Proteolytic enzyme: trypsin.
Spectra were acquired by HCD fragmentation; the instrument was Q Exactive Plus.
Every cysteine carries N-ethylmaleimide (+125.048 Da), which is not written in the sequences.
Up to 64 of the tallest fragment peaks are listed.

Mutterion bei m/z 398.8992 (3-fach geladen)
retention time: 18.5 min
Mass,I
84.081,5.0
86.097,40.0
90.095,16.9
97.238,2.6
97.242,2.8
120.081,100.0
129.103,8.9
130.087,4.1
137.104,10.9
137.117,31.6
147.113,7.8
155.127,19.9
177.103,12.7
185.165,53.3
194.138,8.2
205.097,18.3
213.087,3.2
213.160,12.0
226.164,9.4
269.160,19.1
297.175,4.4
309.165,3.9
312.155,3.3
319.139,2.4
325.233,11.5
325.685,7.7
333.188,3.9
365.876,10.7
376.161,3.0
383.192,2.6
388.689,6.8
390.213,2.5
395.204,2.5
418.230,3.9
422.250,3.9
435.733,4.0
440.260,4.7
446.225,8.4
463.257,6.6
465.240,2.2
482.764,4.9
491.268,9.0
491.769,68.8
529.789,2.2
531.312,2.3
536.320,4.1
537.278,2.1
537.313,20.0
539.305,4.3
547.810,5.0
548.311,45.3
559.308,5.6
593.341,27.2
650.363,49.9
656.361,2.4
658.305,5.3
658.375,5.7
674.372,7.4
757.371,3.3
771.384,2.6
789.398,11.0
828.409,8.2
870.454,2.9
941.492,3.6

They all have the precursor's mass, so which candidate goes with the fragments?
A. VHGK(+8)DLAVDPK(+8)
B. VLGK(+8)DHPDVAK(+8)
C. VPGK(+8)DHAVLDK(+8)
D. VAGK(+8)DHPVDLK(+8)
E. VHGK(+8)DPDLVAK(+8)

Final answer: B, VLGK(+8)DHPDVAK(+8). The counts of b and y ions that match are 5 for A, 16 for B, 2 for C, 2 for D and 7 for E.

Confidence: 99%
Fragment ions:
86.097	immonium L/I
137.117	y1-H2O
155.127	y1
185.165	a2
194.138	internal GK(+8)
213.087	internal PD
213.160	b2
226.164	y2
269.160	y5 2+
309.165	internal GK(+8)D
312.155	internal PDV
325.233	y3
365.876	y10 3+
383.192	internal PDVA
395.204	y7 2+
422.250	y4-H2O
435.733	b8 2+
440.260	y4
446.225	internal GK(+8)DH
463.257	y8 2+
482.764	y9-H2O 2+
491.769	y9 2+
537.313	y5
539.305	y10-H2O 2+
548.311	y10 2+
656.361	y6-H2O
658.375	b6
674.372	y6
771.384	y7-H2O
789.398	y7
870.454	b8